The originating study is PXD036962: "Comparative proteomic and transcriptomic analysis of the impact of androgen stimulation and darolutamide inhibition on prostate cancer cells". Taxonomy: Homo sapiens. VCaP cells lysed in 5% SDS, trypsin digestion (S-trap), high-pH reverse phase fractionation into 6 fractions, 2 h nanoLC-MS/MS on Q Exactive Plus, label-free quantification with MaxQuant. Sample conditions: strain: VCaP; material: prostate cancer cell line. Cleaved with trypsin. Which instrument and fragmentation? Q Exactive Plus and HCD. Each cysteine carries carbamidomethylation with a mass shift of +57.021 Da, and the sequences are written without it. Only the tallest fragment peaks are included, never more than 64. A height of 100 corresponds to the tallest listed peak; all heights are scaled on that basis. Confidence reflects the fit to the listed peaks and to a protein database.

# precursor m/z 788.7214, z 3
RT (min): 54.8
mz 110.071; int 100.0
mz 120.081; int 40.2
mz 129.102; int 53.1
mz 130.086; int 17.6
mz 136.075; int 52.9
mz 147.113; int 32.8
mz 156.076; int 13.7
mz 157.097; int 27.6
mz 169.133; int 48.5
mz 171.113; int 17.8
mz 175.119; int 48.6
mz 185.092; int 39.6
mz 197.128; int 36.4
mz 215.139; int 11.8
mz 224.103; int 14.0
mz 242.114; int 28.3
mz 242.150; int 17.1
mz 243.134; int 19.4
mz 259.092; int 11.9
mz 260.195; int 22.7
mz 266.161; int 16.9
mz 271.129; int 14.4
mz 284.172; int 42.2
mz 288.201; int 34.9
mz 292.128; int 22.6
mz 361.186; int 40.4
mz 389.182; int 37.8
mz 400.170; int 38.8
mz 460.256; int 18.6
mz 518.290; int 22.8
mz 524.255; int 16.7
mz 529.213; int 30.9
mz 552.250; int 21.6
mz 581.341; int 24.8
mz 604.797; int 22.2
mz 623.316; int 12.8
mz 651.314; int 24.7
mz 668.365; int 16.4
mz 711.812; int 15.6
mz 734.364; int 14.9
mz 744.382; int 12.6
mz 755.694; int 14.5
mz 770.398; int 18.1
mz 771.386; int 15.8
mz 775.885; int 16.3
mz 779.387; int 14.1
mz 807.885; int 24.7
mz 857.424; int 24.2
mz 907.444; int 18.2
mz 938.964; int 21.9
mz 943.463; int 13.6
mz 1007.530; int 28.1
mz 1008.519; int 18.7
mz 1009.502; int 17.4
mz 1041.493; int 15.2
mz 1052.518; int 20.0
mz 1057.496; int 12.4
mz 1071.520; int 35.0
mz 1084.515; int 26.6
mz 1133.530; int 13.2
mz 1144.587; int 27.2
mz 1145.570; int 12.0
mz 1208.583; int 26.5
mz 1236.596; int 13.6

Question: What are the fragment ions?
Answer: 147.113 y1; 284.172 y2; 581.341 y5; 668.365 y6; 943.463 y8; 1071.520 y10; 1208.583 y11; 604.797 y11(2+); 779.387 y14(2+); 807.885 y15(2+); 857.424 y16(2+); 938.964 y17(2+); 1084.515 y20(2+); 755.694 y21(3+); 197.128 b2; 651.314 b6; 1057.496 b10; 129.102 y1-H2O; 130.086 y1-NH3; 266.161 y2-H2O; 1007.530 y10-CH4SO; 1144.587 y11-CH4SO; 775.885 y15-CH4SO(2+); 1052.518 y20-CH4SO(2+); 169.133 a2; 623.316 a6; 157.097 int(VG); 185.092 int(PS); 224.103 int(PSG-H2O); 242.114 int(PSG); 292.128 int(SGF); 389.182 int(PSGF); 110.071 Imm-H; 120.081 Imm-F; 136.075 Imm-Y

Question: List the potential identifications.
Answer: {"VPSGFYVGSYVHGAM(ox)QSPSLHK": "99%"}